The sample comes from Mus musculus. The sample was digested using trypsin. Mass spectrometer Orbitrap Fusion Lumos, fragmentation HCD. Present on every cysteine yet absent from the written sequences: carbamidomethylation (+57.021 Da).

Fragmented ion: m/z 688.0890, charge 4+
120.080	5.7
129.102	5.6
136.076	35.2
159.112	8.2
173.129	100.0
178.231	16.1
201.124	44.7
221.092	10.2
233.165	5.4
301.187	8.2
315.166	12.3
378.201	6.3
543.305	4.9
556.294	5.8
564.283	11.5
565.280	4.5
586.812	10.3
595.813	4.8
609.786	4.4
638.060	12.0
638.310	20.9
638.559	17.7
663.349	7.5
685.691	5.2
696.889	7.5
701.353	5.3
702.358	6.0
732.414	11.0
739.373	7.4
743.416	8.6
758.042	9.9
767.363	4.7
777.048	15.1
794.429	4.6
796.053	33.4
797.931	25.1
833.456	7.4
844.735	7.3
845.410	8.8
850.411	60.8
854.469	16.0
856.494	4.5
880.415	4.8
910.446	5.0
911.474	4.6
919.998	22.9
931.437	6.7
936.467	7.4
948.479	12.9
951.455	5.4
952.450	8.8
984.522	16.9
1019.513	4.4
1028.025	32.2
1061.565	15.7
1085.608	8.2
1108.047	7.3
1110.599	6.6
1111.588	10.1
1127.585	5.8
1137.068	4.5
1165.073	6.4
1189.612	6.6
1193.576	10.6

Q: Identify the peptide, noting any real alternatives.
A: TVYGGGCSEMLMAHAVTQLANRTPGK - high, 99%

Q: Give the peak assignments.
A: 129.102 [y1-H2O], 136.076 [immonium Y], 173.129 [a2], 201.124 [b2], 221.092 [int. YG], 301.187 [y3], 543.305 [y10²⁺], 638.060 [y24⁴⁺], 638.310 [y24⁴⁺+i], 638.559 [y24⁴⁺+2i], 685.691 [y19³⁺], 696.889 [y13²⁺], 732.414 [y14²⁺], 743.416 [y7], 758.042 [y21³⁺], 777.048 [y22³⁺], 796.053 [y23³⁺], 797.931 [y15²⁺], 850.411 [y24³⁺], 854.469 [y16²⁺], 856.494 [y8], 911.474 [y17-NH3²⁺], 919.998 [y17²⁺], 984.522 [y18²⁺], 1019.513 [y19-NH3²⁺], 1028.025 [y19²⁺], 1085.608 [y10], 1108.047 [y20²⁺], 1165.073 [y22²⁺], 1193.576 [y23²⁺]